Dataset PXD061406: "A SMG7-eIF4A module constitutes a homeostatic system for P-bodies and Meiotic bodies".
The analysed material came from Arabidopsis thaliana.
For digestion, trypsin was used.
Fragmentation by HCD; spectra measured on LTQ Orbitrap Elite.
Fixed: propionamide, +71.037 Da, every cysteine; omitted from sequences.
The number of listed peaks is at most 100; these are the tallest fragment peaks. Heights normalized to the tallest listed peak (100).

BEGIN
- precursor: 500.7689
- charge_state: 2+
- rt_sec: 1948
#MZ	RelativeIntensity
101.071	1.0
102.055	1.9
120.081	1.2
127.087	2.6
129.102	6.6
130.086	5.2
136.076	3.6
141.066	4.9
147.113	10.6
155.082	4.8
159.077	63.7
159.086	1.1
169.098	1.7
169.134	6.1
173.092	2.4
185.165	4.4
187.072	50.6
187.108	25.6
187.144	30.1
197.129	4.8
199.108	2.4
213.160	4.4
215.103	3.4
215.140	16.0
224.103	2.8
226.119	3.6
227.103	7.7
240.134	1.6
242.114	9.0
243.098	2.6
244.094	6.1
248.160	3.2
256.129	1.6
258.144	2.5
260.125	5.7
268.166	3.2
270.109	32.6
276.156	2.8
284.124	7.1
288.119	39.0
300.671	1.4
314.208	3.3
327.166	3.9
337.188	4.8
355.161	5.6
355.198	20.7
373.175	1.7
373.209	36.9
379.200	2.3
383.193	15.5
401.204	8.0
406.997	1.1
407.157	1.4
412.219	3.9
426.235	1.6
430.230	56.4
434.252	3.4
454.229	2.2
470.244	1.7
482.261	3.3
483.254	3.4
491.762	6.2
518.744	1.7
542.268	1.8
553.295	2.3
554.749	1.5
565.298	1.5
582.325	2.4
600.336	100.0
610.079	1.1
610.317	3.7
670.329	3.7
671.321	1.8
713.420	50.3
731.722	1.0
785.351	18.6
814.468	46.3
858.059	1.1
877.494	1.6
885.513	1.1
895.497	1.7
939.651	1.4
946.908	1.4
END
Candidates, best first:
1. DATLVAGPEK: 99%
Monoisotopic mass: 999.5237 Da
Precursor error: -0.4 ppm
Share of listed intensity explained: 83%
Bond coverage: 8 of 9
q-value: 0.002
Precursor neutral mass: 999.523 Da
Stretches of unproven order: V5-A6
What each peak is:
102.06 immonium E
127.09 internal GP-28
129.10 y1-18
130.09 y1-17
147.11 y1
155.08 internal GP
159.08 a2
173.09 internal AT
185.17 internal LV-28
187.07 b2
187.14 internal TL-28
197.13 internal TL-18
199.11 internal PE-28
213.16 internal LV
215.14 internal TL
226.12 internal AGP
227.10 internal PE
258.14 y2-18
260.13 a3
270.11 b3-18
276.16 y2
284.12 internal GPE
288.12 b3
300.67 y6(2+)
314.21 internal TLV
355.16 internal AGPE
355.20 y3-18
373.21 y3
383.19 b4-18
401.20 b4
412.22 y4-18
430.23 y4
434.25 y9-18(2+)
482.26 b5-18
483.25 y5-18
491.76 p-18(2+)
553.30 b6-18
582.33 y6-18
600.34 y6
610.32 b7-18
713.42 y7
814.47 y8
885.51 y9